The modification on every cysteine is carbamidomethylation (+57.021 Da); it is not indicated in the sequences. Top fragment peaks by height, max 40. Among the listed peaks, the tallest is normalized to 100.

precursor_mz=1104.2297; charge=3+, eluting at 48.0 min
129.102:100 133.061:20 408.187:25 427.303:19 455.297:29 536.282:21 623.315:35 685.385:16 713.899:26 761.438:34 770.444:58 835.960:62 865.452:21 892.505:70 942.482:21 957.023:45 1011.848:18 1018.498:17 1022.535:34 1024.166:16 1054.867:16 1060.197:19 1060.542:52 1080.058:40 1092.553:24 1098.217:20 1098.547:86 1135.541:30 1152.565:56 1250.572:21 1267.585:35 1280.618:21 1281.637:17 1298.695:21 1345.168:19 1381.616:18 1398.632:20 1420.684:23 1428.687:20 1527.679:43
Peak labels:
  133.061 y1
  408.187 y4
  536.282 y5
  623.315 y6
  865.452 y8
  1152.565 y11
  1267.585 y12
  1398.632 y13
  1527.679 y14
  1428.687 y25++
  455.297 b4
  685.385 b6
  942.482 b8
  1298.695 b11
  713.899 b12++
  770.444 b13++
  835.960 b14++
  892.505 b15++
  957.023 b16++
  1022.535 b17++
  1080.058 b18++
  1135.541 y11-NH3
  1250.572 y12-NH3
  1381.616 y13-NH3
  761.438 b13-H2O++
  427.303 a4
  1098.217 precursor-H2O+++
  1098.547 precursor-NH3+++
Proposed peptides:
1. KLNVTEQEKIDKLMIEMDGTENKSKFGAN - secure, 99%
PTMs: none | Molecular formula: C141H236N38O49S2 | Monoisotopic mass: 3309.6585 Da | Error: +2.7 ppm | Cleavages seen: 16 of 28 | Protein: Alpha-enolase (ENO1, P06733) | Precursor neutral mass: 3309.667 Da | Stretches of unproven order: K1-V4, T5-E6, Q7-E8, K9-D11, G19-E21, N22-K23, F26-A28

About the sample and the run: Sample species: Homo sapiens. Precursors were fragmented using HCD.